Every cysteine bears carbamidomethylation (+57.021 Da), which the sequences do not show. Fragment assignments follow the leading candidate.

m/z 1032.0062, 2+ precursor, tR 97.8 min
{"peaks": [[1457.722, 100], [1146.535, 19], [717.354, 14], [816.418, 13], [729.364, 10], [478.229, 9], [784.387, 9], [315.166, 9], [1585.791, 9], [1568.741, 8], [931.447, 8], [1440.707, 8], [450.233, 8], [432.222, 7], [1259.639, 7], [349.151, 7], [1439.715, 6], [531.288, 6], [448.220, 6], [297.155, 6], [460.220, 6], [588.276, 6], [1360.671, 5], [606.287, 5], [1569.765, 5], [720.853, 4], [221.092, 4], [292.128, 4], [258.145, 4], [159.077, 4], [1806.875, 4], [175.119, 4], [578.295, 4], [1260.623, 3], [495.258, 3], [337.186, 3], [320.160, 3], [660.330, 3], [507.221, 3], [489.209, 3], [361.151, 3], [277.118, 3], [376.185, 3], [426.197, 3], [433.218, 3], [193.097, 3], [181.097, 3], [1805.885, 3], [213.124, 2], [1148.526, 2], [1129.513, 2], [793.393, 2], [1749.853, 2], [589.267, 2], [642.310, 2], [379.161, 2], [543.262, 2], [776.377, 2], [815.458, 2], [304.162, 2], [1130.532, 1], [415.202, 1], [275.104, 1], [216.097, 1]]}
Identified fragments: 159.077 (b2) | 175.119 (y1) | 193.097 (int(GY-CO)) | 216.097 (int(NT)) | 221.092 (int(GY)) | 258.145 (b3) | 292.128 (int(YQ)) | 297.155 (b4-H2O) | 304.162 (y2) | 315.166 (b4) | 320.160 (int(VGY)) | 349.151 (int(GYQ)) | 432.222 (y3) | 448.220 (int(VGYQ)) | 450.233 (a5) | 460.220 (b5-H2O) | 478.229 (b5) | 531.288 (y4) | 578.295 (a6) | 588.276 (b6-H2O) | 589.267 (b6-NH3) | 606.287 (b6) | 642.310 (int(PTLNTD)) | 660.330 (y5) | 717.354 (y6) | 720.853 (y13-NH3^2) | 729.364 (y13^2) | 784.387 (y14-H2O^2) | 793.393 (y14^2) | 816.418 (y7) | 931.447 (y8) | 1129.513 (y10-NH3) | 1146.535 (y10) | 1360.671 (y12) | 1439.715 (y13-H2O) | 1440.707 (y13-NH3) | 1457.722 (y13) | 1568.741 (y14-NH3) | 1585.791 (y14)
Rank 1: SAVGYQPTLNTDVGEVQER
Estimated confidence: confident
Chemical formula: C87H139N25O33
Calculated mass: 2061.9967 Da
Error: +0.5 ppm
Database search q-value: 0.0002
Taxon: Aquifex aeolicus
Neutral mass: 2061.998 Da
Termini: one end was not made by the enzyme

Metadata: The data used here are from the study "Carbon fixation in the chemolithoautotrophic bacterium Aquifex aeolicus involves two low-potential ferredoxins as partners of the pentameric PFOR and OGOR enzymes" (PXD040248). The sample material stems from Aquifex aeolicus. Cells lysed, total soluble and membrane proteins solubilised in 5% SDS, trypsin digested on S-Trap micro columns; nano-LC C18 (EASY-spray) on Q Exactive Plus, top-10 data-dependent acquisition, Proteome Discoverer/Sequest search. The digest was prepared with trypsin. Spectra were acquired by HCD fragmentation.